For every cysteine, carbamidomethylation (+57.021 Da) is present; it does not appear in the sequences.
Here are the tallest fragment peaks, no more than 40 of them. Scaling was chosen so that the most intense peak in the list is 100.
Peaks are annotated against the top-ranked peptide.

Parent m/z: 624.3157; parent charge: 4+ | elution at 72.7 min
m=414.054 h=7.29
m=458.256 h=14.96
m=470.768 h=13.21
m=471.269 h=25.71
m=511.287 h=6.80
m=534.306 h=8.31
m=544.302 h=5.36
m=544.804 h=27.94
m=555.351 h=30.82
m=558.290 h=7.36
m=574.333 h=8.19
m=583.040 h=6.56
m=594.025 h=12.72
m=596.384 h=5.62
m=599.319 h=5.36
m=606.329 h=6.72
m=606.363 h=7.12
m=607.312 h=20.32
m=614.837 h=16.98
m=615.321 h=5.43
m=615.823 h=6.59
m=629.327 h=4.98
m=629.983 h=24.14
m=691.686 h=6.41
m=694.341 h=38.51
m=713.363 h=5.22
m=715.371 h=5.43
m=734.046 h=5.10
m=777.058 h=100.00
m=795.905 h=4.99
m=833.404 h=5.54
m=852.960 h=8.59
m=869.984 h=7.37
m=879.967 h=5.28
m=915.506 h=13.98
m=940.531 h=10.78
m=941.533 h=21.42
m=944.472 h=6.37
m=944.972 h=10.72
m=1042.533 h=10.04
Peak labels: 795.905 [y15(2+)], 944.472 [y18(2+)], 629.983 [y18(3+)], 607.312 [b5], 629.327 [b18(3+)], 734.046 [b21(3+)], 777.058 [b22(3+)], 944.972 [y18(2+) iso1]
Proposed sequence: SKDYIPAEDAAQAARKGIWAGEF, 0.60

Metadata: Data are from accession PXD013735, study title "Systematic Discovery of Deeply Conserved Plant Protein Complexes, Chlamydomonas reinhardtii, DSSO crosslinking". Taxonomy: Chlamydomonas reinhardtii. The sample: run type: fraction series; strain: UTEX 90; material: whole-cell native extract; treatment: DSSO crosslinking (0.5 mM, 1 hour); extract: size exclusion chromatography fraction of native extract; fraction: SEC fraction 14. Enzyme used for proteolysis: chymotrypsin. Which instrument and fragmentation? Orbitrap Fusion Lumos and CID.